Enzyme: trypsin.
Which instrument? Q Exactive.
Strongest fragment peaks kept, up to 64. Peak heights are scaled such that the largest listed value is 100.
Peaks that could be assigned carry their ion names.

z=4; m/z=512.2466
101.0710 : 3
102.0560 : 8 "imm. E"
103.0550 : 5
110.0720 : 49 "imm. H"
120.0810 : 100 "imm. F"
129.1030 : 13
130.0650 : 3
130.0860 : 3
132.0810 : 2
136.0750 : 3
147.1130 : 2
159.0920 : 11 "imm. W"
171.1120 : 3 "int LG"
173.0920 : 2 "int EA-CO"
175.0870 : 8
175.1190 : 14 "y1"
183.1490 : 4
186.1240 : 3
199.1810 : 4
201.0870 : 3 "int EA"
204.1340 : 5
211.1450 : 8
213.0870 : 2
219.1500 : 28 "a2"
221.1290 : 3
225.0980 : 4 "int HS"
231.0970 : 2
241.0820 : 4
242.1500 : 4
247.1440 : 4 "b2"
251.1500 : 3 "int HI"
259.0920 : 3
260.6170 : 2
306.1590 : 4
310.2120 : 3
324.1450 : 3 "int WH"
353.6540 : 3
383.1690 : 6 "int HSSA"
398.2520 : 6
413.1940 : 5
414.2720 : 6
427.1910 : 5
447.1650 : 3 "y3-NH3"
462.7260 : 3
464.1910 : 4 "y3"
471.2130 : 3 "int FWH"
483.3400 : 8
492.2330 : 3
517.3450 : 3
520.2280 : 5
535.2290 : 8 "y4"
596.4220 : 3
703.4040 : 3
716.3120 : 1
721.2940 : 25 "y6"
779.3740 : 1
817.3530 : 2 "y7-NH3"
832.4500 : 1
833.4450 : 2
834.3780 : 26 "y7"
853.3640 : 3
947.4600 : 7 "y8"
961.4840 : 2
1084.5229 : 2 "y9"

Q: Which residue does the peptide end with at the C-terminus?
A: R, that is, arginine.

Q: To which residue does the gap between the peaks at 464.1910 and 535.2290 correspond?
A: A gap of 71.0380 fits alanine (A), residue mass 71.0371.

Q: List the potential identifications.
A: FVFWHSSAHILGEAC(+57.02)ER
How sure: secure

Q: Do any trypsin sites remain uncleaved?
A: No missed sites.